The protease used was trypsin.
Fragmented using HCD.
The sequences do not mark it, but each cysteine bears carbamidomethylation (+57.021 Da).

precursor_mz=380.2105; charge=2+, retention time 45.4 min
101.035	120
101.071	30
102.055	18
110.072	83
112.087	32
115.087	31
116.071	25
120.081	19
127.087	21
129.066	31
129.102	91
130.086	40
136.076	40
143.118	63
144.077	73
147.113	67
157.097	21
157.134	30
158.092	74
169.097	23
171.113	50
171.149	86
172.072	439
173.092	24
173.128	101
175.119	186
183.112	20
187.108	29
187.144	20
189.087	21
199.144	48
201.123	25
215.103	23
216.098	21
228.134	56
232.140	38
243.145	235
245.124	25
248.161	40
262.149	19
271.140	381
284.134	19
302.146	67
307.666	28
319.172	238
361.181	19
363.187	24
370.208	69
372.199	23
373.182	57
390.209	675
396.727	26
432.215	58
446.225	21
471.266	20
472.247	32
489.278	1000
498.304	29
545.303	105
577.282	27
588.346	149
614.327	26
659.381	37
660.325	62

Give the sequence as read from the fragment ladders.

Neutral precursor mass: 758.406 Da, from m/z 380.2105 at charge 2+.

We read the y series from the C-terminus, starting from water plus a proton (19.018):
y1 175.119: +156.101 = R
y2 262.149: +87.030 = S
y3 319.172: +57.023 = G
y4 390.209: +71.037 = A
y5 489.278: +99.069 = V
y6 588.346: +99.068 = V
y7 659.381: +71.035 = A
Mass difference, last y ion to MH+: 100.03 = G with the terminal +43.01

b-ion ladder, read starting at the N-terminus, from a single proton (1.007):
b1 101.035: +100.028 = G with the terminal +43.01
b2 172.072: +71.037 = A
b3 271.140: +99.068 = V
b4 370.208: +99.068 = V

The spectrum is assigned to (carb)-GAVVAGSR, calculated mass 758.404 Da.

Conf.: near certain, 99%
Identified fragments: 101.035 -> b(1)+; 101.071 -> internal AG-CO; 112.087 -> immonium R-NH3; 129.066 -> internal AG; 143.118 -> internal AV-CO; 144.077 -> a(2)+; 158.092 -> y(1)-NH3+; 171.113 -> internal AV; 171.149 -> internal VV-CO; 172.072 -> b(2)+; 175.119 -> y(1)+; 199.144 -> internal VV; 216.098 -> internal AGS; 228.134 -> internal VAG; 243.145 -> a(3)+; 245.124 -> y(2)-NH3+; 262.149 -> y(2)+; 271.140 -> b(3)+; 302.146 -> y(3)-NH3+; 319.172 -> y(3)+; 370.208 -> b(4)+; 372.199 -> y(4)-H2O+; 373.182 -> y(4)-NH3+; 390.209 -> y(4)+; 471.266 -> y(5)-H2O+; 472.247 -> y(5)-NH3+; 489.278 -> y(5)+; 588.346 -> y(6)+; 659.381 -> y(7)+